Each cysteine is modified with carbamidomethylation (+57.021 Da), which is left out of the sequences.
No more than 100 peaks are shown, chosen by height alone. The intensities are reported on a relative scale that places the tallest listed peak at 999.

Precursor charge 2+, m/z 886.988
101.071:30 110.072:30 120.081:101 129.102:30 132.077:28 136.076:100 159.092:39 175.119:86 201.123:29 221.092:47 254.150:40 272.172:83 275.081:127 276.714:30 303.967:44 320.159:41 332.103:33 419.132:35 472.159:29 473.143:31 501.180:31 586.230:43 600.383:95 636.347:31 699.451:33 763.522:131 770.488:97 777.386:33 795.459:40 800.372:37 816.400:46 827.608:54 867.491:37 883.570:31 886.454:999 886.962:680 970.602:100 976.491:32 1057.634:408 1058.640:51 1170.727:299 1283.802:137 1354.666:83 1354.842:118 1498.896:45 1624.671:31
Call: NCGSALISSLAVSLKPR
Posterior probability: 0.99
Chemical formula: C75H133N23O24S; Monoisotopic mass: 1771.9615 Da; Cleavages seen: 13 of 16; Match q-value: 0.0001; Source protein: CWF19-like protein 1 (Cwf19l1, Q8CI33); Species: Mus musculus
Identified fragments: 175.12 = y1; 272.17 = y2; 600.38 = y5; 699.45 = y6; 770.49 = y7; 883.57 = y8; 970.60 = y9; 1057.63 = y10; 1170.73 = y11; 1283.80 = y12; 1354.84 = y13; 1498.90 = y15; 275.08 = b2; 332.10 = b3; 419.13 = b4; 472.16 = b5-H2O; 473.14 = b5-NH3; 586.23 = b6-NH3; 201.12 = internal IS; 1058.64 = y10 13C

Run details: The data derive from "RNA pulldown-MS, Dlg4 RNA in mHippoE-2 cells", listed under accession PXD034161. The analysed material came from Mus musculus. The sample: strain: mHippoE-2; material: hippocampal cell line lysate; extract: RNA pulldown, streptavidin-agarose, biotin elution. The digest was prepared with trypsin. The mass spectrometer was Q Exactive HF.